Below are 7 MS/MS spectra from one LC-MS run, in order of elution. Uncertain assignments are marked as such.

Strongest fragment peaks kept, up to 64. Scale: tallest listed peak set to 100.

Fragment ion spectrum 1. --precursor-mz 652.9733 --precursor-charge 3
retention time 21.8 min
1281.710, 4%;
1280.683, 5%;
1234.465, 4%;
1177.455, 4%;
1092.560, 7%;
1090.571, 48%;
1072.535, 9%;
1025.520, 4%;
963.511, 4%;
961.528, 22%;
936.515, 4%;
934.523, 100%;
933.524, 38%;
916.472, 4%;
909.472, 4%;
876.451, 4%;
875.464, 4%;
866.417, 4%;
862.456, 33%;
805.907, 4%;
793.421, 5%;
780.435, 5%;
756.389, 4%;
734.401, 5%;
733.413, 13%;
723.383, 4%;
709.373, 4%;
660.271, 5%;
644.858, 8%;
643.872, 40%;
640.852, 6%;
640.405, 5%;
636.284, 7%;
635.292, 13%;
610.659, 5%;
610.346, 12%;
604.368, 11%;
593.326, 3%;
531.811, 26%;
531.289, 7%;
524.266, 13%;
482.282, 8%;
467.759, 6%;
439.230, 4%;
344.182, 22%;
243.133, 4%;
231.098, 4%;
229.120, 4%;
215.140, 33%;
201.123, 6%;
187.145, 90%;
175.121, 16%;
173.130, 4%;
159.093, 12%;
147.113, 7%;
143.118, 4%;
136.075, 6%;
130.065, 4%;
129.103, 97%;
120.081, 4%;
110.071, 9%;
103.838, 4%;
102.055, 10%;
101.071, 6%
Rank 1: ERNMESWDEGLQGIHR, 90%
Modified residues: none
Formula: C81H125N27O28S
Mass error: +3.7 ppm
Bond coverage: 7 of 15
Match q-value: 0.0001
Protein's organism: Acididesulfobacillus acetoxydans
Annotation:
175.121  y1
482.282  y4
610.346  y5
780.435  y7
909.472  y8
660.271  b5
1177.455  b9
1234.465  b10
593.326  y5-NH3
102.055  a1
101.071  immonium Q
110.071  immonium H
159.093  immonium W

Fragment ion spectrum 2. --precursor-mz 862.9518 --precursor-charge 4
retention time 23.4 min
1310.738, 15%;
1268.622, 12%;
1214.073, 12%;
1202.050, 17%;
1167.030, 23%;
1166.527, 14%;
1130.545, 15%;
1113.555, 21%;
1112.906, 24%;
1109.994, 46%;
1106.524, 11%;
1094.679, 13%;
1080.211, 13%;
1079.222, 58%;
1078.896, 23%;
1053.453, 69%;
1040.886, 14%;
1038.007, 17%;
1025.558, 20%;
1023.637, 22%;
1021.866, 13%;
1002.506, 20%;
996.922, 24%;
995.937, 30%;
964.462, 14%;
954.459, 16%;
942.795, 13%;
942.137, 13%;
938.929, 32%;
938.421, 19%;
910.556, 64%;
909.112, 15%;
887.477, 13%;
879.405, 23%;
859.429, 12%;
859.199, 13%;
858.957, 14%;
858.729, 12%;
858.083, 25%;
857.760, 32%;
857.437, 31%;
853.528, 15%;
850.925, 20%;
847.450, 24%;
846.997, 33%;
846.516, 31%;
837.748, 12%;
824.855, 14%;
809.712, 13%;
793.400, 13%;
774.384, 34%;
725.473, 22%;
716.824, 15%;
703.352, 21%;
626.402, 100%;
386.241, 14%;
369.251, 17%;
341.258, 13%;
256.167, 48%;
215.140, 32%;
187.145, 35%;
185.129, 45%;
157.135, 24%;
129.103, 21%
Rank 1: ITDGGGGGRPDM[Oxidation]AQAGGKDPGKVSEALGQVPQIIR, 90%
Modified residues: oxidation on M12
Formula: C144H242N46O50S
Mass error: +7.3 ppm
Bond coverage: 10 of 34
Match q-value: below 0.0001
Protein's organism: Acididesulfobacillus acetoxydans
Annotation:
626.402  y5
725.473  y6
853.528  y7
910.556  y8
1023.637  y9
1094.679  y10
1310.738  y12
1078.896  y33³⁺
215.140  b2
879.405  b19²⁺
1113.555  b24²⁺
187.145  a2
1079.222  y33³⁺ M+1

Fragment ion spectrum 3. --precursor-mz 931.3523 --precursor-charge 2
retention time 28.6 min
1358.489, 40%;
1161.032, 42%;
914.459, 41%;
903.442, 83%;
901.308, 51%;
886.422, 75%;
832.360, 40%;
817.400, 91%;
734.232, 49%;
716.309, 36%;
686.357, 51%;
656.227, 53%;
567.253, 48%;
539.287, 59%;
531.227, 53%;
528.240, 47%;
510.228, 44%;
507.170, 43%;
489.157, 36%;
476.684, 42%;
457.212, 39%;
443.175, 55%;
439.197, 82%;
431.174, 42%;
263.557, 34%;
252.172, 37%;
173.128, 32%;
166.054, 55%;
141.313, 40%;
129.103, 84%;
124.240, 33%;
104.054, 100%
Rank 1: EAAGGAAGMGGMGGMGGMGGMM[Oxidation], 45%; or EAAGGAAGMGGMGGMGGM[Oxidation]GGMM, 25%; or EAAGGAAGMGGMGGMGGMGGM[Oxidation]M, 15%
Protein's organism: Acididesulfobacillus acetoxydans
Annotation, taking the likeliest candidate:
166.054  y1
656.227  y7
901.308  y10
457.212  b6
528.240  b7
716.309  b9
439.197  b6-H2O
510.228  b7-H2O
567.253  b8-H2O
104.054  immonium M

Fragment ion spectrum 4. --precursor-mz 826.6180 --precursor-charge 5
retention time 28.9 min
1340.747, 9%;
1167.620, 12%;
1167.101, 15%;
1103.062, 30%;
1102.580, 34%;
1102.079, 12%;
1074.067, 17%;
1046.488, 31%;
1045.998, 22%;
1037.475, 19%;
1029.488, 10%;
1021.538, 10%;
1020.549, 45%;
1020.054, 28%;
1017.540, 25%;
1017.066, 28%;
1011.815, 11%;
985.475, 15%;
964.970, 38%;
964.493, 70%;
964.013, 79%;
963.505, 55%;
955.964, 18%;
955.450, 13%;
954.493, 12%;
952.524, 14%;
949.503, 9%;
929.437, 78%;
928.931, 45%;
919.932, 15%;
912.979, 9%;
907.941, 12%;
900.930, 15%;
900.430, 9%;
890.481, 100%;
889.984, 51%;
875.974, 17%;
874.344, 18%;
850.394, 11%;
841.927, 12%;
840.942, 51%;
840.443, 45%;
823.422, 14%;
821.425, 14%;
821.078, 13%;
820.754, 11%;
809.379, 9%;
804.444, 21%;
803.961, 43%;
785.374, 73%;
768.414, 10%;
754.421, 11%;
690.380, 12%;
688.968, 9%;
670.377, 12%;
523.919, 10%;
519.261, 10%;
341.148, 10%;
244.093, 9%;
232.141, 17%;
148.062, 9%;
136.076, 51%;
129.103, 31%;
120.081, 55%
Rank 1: IKNVVSGERQDLPADGVFIYAGTEPNAQFAHDGLTADGR, 90%
Modified residues: none
Formula: C180H278N52O60
Mass error: +5.7 ppm
Bond coverage: 11 of 38
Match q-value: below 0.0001
Protein's organism: Acididesulfobacillus acetoxydans
Annotation:
232.141  y2
519.261  y5
785.374  y15²⁺
523.919  y15³⁺
900.430  y17²⁺
928.931  y18²⁺
1045.998  y20²⁺
670.377  b12²⁺
754.421  b14²⁺
840.443  b16²⁺
889.984  b17²⁺
963.505  b18²⁺
1020.054  b19²⁺
919.932  y18-H2O²⁺
955.450  y19-H2O²⁺
1037.475  y20-NH3²⁺
954.493  b18-H2O²⁺
244.093  int(ADG)
341.148  int(EPN)
120.081  immonium F
136.076  immonium Y
840.942  b16²⁺ M+1
890.481  b17²⁺ M+1
900.930  y17²⁺ M+1
929.437  y18²⁺ M+1
964.013  b18²⁺ M+1
1020.549  b19²⁺ M+1

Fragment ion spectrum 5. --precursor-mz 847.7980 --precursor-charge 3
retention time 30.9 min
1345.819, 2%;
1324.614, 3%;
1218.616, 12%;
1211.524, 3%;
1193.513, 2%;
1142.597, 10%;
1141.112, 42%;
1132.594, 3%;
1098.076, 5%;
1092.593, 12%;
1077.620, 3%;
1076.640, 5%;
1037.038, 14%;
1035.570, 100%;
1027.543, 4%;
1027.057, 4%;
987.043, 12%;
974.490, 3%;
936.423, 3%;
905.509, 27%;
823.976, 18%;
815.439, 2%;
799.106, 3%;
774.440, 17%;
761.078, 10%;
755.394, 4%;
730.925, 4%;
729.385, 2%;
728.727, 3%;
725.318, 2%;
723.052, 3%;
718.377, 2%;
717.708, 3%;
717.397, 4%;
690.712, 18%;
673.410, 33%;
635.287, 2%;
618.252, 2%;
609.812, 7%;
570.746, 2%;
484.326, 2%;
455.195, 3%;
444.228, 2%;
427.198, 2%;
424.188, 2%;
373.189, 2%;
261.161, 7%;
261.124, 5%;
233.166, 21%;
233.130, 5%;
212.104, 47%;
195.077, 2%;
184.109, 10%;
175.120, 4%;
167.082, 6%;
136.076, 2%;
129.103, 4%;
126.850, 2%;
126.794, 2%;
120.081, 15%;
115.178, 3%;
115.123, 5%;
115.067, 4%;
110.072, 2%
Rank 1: FLPNPYYVSDLRPLTGSHPLVR, 99%
Modified residues: none
Formula: C119H181N31O31
Mass error: +7.2 ppm
Bond coverage: 12 of 21
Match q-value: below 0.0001
Protein's organism: Acididesulfobacillus acetoxydans
Annotation:
175.120  y1
484.326  y4
1076.640  y10
1345.819  y12
673.410  y12²⁺
730.925  y13²⁺
774.440  y14²⁺
823.976  y15²⁺
905.509  y16²⁺
987.043  y17²⁺
1035.570  y18²⁺
1092.593  y19²⁺
728.727  y19³⁺
1141.112  y20²⁺
761.078  y20³⁺
261.161  b2
1027.057  y18-NH3²⁺
1132.594  y20-NH3²⁺
233.166  a2
184.109  int(PN-CO)
212.104  int(PN)
233.130  int(PY-CO)
261.124  int(PY)
424.188  int(PYY)
635.287  int(PNPYY)
725.318  int(PYYVSD)
110.072  immonium H
120.081  immonium F
136.076  immonium Y
Likely interfering peptide: M[Oxidation]VHTPWNEEAIPFQEAAEIGTR (3+, m/z 848.08): y7 717.397, y9 974.490, b10 1211.524, y11 1218.616, b11 1324.614

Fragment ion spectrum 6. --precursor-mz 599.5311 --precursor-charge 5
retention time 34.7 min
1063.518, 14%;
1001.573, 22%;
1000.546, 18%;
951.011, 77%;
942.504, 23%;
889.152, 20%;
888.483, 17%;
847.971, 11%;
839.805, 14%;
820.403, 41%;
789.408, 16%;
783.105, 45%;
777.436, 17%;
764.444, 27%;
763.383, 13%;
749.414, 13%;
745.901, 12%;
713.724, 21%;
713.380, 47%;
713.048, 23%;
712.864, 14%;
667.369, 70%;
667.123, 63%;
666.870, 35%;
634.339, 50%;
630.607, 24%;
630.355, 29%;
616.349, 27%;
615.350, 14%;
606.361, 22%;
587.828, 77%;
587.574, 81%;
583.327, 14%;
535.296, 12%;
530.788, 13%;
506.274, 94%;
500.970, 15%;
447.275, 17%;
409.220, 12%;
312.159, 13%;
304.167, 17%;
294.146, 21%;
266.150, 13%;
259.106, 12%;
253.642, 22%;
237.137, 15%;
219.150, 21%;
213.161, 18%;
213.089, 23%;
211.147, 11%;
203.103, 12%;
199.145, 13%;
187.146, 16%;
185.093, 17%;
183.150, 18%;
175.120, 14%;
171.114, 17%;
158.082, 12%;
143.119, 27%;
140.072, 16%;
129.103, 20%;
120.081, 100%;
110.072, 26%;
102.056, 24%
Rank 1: ETVFGLPLHVPPLRGGKDFLGEQPYAR, 90%
Modified residues: none
Formula: C139H213N37O37
Mass error: +8.9 ppm
Bond coverage: 11 of 26
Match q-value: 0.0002
Protein's organism: Acididesulfobacillus acetoxydans
Annotation:
175.120  y1
409.220  y3
506.274  y4
253.642  y4²⁺
634.339  y5
763.383  y6
820.403  y7
951.011  y17²⁺
1000.546  y18²⁺
667.369  y18³⁺
713.048  y19³⁺
783.105  y21³⁺
839.805  y23³⁺
1063.518  y9-NH3
942.504  y17-NH3²⁺
213.089  b2-H2O
312.159  b3-H2O
102.056  a1
203.103  a2
143.119  int(GL-CO)
171.114  int(GL)
183.150  int(LP-CO)
211.147  int(LP)
237.137  int(HV)
304.167  int(VFG)
447.275  int(PLHV)
110.072  immonium H
120.081  immonium F
713.380  y19³⁺ M+1

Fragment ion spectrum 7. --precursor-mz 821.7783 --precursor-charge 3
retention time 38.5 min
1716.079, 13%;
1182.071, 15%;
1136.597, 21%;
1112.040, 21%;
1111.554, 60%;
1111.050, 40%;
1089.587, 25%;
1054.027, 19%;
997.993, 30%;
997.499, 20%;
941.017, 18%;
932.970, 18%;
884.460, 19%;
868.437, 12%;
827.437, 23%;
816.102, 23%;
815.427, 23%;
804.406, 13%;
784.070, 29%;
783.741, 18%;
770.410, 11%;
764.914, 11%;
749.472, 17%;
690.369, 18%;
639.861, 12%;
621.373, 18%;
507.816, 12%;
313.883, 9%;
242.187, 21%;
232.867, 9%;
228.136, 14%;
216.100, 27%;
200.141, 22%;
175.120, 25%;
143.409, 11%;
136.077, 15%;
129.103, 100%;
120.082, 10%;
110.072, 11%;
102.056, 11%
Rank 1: EGVPSIINPYDAHALEEAIRLR, 90%
Modified residues: none
Formula: C109H175N31O34
Mass error: +8.6 ppm
Bond coverage: 6 of 21
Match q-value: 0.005
Protein's organism: Acididesulfobacillus acetoxydans
Annotation:
175.120  y1
639.861  y11²⁺
827.437  y14²⁺
884.460  y15²⁺
941.017  y16²⁺
1089.587  y19²⁺
770.410  y13-NH3²⁺
1136.597  b21-NH3²⁺
102.056  a1
816.102  p-NH3³⁺
110.072  immonium H
136.077  immonium Y

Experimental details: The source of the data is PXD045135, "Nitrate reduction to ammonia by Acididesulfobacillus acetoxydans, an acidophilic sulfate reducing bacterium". Taxonomy: Acididesulfobacillus acetoxydans. The protein sample was treated with trypsin for digestion. For these measurements the instrument was Orbitrap Exploris 480 and fragmentation was done by HCD.